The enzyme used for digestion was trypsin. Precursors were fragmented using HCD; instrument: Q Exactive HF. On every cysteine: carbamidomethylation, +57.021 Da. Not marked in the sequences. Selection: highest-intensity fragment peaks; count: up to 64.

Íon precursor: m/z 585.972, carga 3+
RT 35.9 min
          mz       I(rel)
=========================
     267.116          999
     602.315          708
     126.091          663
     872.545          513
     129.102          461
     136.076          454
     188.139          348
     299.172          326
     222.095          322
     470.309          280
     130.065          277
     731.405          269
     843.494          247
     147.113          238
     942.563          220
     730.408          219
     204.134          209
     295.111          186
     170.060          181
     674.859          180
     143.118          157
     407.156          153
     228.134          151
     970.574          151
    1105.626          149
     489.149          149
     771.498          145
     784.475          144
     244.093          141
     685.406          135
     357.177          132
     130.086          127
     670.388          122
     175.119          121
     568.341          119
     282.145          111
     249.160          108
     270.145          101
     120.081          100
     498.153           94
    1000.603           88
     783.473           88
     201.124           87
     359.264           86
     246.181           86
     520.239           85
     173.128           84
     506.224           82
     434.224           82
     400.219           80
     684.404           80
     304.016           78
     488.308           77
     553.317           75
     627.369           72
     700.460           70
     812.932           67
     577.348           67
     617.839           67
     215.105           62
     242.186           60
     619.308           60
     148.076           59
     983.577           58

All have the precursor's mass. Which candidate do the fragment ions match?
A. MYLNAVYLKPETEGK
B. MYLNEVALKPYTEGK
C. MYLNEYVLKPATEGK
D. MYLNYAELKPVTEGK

C fits best. Matched b and y ions by option: 8 for A, 10 for B, 14 for C and 8 for D.

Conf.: confident, 99%
Interpreted peaks: a2+ at 267.116, y6+ at 602.315, y1-H2O+ at 129.102, imm(Y) at 136.076, y13++ at 731.405, y8+ at 843.494, y1+ at 147.113, y9+ at 942.563, y7+ at 730.408, y2+ at 204.134, b2+ at 295.111, y12++ at 674.859, internal-NEY at 407.156, y10+ at 1105.626, internal-LNE at 357.177, y1-NH3+ at 130.086, internal-PAT at 270.145, internal-YLNE at 520.239, internal-NEYV at 506.224, y4+ at 434.224, y10++ at 553.317, y14++ at 812.932, y11++ at 617.839